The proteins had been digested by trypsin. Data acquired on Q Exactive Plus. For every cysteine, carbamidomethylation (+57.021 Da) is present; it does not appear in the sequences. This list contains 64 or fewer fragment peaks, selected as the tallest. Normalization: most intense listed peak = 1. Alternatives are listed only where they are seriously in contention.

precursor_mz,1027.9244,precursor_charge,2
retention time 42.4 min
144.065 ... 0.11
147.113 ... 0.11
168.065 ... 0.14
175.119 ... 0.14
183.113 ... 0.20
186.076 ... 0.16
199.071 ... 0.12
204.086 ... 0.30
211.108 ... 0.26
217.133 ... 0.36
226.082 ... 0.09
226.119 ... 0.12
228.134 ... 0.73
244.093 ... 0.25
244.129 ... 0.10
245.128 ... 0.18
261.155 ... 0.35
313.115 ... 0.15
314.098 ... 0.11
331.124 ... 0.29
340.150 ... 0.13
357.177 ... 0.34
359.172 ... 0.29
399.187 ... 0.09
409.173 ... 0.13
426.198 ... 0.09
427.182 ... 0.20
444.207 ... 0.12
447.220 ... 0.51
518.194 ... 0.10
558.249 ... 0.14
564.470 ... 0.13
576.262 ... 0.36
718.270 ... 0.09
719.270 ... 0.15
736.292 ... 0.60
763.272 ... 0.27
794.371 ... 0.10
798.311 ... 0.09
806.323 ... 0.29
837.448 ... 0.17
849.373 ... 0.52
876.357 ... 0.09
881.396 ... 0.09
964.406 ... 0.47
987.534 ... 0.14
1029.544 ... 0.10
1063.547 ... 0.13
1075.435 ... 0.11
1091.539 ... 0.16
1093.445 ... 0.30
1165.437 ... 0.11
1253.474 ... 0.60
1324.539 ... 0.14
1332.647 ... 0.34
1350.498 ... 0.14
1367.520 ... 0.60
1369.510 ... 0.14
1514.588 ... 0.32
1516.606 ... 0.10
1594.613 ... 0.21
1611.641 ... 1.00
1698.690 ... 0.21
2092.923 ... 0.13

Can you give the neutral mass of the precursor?
Taking the proton mass 1.00728 off the m/z and then multiplying by 2 gives 2053.834 Da.

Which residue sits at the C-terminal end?
Lysine [K].

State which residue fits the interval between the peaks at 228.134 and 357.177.
The gap is 129.043, which matches glutamate (E), residue mass 129.043.

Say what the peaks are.
147.11 [y1 +K]; 261.16 [y2 +N]; 447.22 [y4 +GE]; 576.26 [y5 +E]; 736.29 [y6 +C]; 849.37 [y7 +L]; 964.41 [y8 +D]; 1093.45 [y9 +E]; 1253.47 [y10 +C]; 1367.52 [y11 +N]; 1514.59 [y12 +F]; 1611.64 [y13 +P]; 806.32 [y13^2]; 228.13 [b2 +LN]; 357.18 [b3 +E]; 444.21 [b4 +S]; 244.13 [y2-NH3]; 558.25 [y5-H2O]; 719.27 [y6-NH3]; 1075.44 [y9-H2O]; 1350.50 [y11-NH3]; 1594.61 [y13-NH3]; 211.11 [b2-NH3]; 340.15 [b3-NH3]; 426.20 [b4-H2O]; 427.18 [b4-NH3]; 217.13 [internal PF-CO]; 226.08 [internal NE-H2O]; 244.09 [internal NE]; 245.13 [internal PF]; 313.12 [internal NES-H2O]; 331.12 [internal NES]; 359.17 [internal PFN]; 518.19 [internal CEDL]; 763.27 [internal PFNCED]

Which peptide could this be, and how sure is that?
- LNESPFNCEDLCEGENK (confidence 99%)

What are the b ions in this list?
b2, b3 and b4.

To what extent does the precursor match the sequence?
Calculation gives m/z 1027.9251, hence an error of -0.7 ppm.